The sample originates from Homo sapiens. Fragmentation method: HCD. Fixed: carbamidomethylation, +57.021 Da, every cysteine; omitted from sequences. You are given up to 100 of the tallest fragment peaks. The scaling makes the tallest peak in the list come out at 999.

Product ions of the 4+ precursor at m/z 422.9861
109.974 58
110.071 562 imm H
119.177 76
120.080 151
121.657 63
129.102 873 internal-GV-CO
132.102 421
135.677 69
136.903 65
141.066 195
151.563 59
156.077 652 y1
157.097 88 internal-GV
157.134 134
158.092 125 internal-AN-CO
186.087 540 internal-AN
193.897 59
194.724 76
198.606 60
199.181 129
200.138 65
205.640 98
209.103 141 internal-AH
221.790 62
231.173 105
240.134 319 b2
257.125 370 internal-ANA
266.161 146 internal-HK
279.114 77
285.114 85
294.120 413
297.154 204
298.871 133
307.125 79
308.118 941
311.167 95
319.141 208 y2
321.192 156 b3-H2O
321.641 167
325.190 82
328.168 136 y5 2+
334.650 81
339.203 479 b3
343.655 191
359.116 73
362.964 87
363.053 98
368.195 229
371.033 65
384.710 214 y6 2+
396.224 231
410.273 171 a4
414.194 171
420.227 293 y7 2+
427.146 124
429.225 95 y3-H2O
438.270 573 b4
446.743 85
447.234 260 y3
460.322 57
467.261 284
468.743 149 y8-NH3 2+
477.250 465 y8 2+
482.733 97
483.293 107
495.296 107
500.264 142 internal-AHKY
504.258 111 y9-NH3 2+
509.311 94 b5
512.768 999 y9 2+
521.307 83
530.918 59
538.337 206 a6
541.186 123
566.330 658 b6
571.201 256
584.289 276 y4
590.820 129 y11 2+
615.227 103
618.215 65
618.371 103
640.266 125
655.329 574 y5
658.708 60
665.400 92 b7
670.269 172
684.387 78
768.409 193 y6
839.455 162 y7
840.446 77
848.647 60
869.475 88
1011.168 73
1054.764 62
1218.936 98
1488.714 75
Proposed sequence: (-17.03)-QKVVAGVANALAHKYH - 99%
Elemental formula: C77H121N23O20
Precursor mass error: -0.3 ppm
Share of listed intensity explained: 57%